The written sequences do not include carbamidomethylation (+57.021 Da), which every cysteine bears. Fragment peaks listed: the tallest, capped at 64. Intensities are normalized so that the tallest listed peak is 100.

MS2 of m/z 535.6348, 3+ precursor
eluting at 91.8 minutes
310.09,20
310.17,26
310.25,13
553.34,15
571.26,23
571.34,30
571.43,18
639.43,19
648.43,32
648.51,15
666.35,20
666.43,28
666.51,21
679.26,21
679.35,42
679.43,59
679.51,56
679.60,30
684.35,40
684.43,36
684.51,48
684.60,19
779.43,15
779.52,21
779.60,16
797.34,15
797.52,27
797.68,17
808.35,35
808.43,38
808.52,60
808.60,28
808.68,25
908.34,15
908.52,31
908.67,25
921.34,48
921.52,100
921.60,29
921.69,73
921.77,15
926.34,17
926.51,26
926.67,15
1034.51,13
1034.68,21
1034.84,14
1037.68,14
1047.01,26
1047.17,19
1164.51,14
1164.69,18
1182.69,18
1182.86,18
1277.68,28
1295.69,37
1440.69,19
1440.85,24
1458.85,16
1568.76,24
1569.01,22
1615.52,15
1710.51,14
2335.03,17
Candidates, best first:
#1 EITNLILEGQALYK (confidence 0.99)
Modified residues: none | Monoisotopic mass: 1603.8821 Da | Mass error: +0.3 ppm | Explained intensity: 40% | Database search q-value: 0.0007 | Neutral mass: 1603.883 Da | Residues the ladder does not order: E1-L5, G9-A11
What each peak is:
310.17,y2
553.34,b5-H2O
571.34,b5
639.43,b12-H2O^2
648.43,b12^2
666.43,b6-H2O
679.43,y6
684.51,b6
779.52,b7-H2O
797.52,b7
808.52,y7
908.52,b8-H2O
921.52,y8
926.51,b8
1034.68,y9
1164.69,b11-H2O
1182.69,b11
1277.68,b12-H2O
1295.69,b12
1440.85,b13-H2O
1458.85,b13

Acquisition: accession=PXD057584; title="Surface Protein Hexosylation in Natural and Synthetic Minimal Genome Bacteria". The study covers Mycoplasmoides genitalium G37 and Mycoplasma mycoides subsp. capri str. GM12. Recorded for this sample: strain: JCVI-Syn3A; material: membrane-enriched cell fraction; genotype: synthetic minimal genome; medium: SP4 medium with 3 mg/mL maltose; time: stationary phase; extract: trypsin/Lys-C digest, C18 cleanup. Proteins were proteolysed with trypsin. Measured on LTQ Orbitrap Velos Pro. The fragment scans are low resolution (about ±0.5 m/z).